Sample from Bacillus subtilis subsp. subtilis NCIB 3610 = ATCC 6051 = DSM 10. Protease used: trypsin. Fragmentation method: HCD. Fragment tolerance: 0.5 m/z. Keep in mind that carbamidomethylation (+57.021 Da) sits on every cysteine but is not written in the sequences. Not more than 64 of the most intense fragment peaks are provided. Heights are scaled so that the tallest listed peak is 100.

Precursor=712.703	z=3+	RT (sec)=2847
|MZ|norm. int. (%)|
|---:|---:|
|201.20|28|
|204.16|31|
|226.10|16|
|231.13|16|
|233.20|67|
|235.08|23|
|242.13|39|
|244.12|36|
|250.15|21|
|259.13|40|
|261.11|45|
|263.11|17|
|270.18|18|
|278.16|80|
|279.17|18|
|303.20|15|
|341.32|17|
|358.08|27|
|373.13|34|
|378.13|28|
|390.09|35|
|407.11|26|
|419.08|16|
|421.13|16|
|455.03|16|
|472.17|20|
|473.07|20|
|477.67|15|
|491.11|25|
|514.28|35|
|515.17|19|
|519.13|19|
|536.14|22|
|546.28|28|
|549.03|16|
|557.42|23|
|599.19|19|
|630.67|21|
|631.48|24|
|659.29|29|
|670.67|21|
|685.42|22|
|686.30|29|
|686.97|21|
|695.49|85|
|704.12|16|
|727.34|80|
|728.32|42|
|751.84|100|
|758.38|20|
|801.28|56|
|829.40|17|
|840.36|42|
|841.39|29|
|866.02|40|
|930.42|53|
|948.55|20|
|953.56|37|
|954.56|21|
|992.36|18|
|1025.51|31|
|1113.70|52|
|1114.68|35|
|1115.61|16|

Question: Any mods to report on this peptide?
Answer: No, none to report.

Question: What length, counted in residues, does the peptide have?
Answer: 18 residues.

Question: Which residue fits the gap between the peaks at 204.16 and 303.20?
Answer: The interval measures 99.04 and matches valine (V), residue mass 99.07.

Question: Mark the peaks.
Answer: 204.16: y2; 303.20: y3; 514.28: y5; 727.34: y7; 840.36: y8; 953.56: y9; 477.67: y9 2+; 1113.70: y10; 557.42: y10 2+; 751.84: y13 2+; 801.28: y14 2+; 930.42: y16 2+; 278.16: b2; 407.11: b3; 536.14: b4; 519.13: b4-NH3; 250.15: a2; 421.13: y11 3+ or y8 2+; 728.32: y7 iso1; 841.39: y8 iso1; 954.56: y9 iso1; 1114.68: y10 iso1

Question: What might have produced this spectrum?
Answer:
1. YNEEVIQFCLIGRPNVGK, probability 99%

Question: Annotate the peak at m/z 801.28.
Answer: Peak at m/z 801.28, assigned y14 2+: the last 14 residues (VIQFCLIGRPNVGK), charge 2+.

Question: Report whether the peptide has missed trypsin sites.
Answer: Missed sites: 0.

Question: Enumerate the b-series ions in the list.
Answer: b2, b3 and b4.

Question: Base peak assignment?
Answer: The signal at m/z 751.84 is annotated y13 2+: the last 13 residues (IQFCLIGRPNVGK), charge 2+.